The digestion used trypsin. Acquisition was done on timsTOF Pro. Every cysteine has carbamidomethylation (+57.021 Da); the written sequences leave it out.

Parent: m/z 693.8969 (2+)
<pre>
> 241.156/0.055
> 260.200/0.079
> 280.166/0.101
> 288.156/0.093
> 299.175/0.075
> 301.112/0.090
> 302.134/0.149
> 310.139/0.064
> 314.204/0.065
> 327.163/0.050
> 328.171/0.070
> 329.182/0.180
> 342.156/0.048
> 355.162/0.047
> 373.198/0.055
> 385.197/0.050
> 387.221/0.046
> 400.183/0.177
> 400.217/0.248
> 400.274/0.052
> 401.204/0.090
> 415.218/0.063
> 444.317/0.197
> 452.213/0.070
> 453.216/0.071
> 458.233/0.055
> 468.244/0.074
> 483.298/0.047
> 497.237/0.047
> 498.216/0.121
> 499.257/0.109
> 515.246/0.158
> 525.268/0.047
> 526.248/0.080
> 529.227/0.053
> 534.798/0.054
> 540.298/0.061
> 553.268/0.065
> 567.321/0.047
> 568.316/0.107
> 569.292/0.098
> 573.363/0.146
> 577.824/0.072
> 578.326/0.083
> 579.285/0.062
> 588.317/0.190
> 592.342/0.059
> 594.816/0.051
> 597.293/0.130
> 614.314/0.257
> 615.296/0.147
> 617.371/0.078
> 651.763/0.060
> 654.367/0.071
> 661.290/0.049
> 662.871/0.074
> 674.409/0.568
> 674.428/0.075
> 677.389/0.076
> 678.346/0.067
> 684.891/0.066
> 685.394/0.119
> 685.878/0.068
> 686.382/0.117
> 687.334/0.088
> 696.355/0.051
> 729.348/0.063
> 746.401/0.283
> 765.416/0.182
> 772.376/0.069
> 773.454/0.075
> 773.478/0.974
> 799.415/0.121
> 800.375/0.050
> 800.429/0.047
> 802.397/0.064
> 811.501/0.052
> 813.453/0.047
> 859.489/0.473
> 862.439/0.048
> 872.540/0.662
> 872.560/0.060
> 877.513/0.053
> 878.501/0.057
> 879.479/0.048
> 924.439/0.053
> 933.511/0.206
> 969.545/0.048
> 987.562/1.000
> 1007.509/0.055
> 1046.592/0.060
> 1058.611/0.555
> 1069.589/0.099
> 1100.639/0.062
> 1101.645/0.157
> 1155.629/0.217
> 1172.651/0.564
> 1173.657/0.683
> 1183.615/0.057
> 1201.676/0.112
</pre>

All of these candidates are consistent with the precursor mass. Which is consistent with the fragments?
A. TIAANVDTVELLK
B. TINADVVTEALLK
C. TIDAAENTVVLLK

Choice B (TINADVVTEALLK). Matched b and y ions per candidate: 2 for A, 13 for B and 3 for C.

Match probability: 99%
Peak labels: [(260.200, "y2"), (301.112, "internal-NAD"), (302.134, "internal-TEA"), (329.182, "b3"), (400.183, "internal-NADV"), (400.217, "b4"), (401.204, "internal-VTEA"), (415.218, "internal-DVVT"), (444.317, "y4"), (497.237, "b5-H2O"), (498.216, "b5-NH3"), (515.246, "b5"), (573.363, "y5"), (577.824, "y11-H2O(2+)"), (578.326, "y11-H2O(2+)+i"), (597.293, "b6-NH3"), (614.314, "b6"), (674.409, "y6"), (684.891, "precursor-H2O(2+)"), (696.355, "b7-NH3"), (773.478, "y7"), (872.540, "y8"), (987.562, "y9"), (1058.611, "y10"), (1155.629, "y11-NH3"), (1172.651, "y11"), (1173.657, "y11+i")]